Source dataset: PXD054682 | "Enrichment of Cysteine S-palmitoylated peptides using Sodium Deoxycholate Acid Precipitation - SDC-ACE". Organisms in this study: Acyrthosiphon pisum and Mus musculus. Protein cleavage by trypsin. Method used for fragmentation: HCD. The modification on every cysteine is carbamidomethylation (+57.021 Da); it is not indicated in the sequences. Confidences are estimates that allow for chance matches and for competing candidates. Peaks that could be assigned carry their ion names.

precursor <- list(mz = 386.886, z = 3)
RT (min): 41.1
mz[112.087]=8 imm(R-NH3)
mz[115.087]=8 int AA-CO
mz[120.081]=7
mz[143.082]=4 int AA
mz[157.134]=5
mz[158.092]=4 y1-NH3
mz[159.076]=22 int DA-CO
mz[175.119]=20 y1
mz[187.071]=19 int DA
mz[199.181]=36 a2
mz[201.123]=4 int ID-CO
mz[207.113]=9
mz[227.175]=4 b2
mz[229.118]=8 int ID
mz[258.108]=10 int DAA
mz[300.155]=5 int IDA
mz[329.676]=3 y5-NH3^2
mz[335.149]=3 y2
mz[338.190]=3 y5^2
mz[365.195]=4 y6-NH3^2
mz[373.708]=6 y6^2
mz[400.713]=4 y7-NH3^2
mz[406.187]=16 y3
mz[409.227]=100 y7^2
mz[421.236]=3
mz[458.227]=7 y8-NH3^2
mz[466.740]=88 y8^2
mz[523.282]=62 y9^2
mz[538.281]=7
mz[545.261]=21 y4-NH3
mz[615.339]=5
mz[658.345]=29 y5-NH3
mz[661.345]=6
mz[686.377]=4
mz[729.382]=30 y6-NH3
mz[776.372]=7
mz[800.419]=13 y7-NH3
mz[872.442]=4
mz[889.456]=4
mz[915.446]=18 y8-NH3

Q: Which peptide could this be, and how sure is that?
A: IIDAALRACR, 99%

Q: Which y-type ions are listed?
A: y1, y2, y3, y5, y6, y7, y8 and y9.

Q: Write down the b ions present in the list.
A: b2.

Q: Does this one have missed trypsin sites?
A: It contains 1, located after R7.

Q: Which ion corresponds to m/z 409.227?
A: Peak m/z 409.227 -> y7^2: the last 7 residues (AALRACR), charge 2+.